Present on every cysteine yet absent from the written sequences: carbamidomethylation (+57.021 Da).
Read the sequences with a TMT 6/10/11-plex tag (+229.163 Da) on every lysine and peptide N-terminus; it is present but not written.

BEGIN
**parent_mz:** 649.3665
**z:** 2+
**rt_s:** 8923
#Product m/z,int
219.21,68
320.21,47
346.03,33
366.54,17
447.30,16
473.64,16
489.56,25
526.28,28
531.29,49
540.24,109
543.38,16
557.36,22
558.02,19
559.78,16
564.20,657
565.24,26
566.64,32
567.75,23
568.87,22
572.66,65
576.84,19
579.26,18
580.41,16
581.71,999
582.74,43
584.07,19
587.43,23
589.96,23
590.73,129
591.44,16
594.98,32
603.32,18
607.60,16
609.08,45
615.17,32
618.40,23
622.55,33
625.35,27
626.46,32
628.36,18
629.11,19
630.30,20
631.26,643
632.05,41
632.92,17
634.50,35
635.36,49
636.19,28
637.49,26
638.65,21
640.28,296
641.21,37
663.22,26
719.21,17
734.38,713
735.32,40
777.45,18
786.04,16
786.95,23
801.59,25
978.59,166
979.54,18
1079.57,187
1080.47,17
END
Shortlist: {"LYEVPFTTV": "90%"}
PTMs: only the fixed ones
Cleavages seen: 4 of 8
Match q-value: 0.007
Species: Paratrimastix pyriformis
Neutral mass: 1296.718 Da
Labelled peaks:
m/z 734.38: b4
m/z 564.20: y5
m/z 640.28: parent-H2O++
m/z 1079.57: b7
m/z 978.59: b6
m/z 219.21: y2
m/z 635.36: b3
m/z 320.21: y3
m/z 735.32: b4 isotope
m/z 565.24: y5 isotope
m/z 979.54: b6 isotope
m/z 1080.47: b7 isotope

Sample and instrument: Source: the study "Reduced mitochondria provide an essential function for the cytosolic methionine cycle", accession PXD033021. The sample was prepared from Paratrimastix pyriformis. Recorded for this sample: material: cells; tmt channels: differential centrifugation subcellular fractions (LOPIT). Protease: trypsin. Precursors were fragmented using CID; instrument: Orbitrap Fusion. Low-resolution MS/MS; allow 0.5 m/z on fragment masses.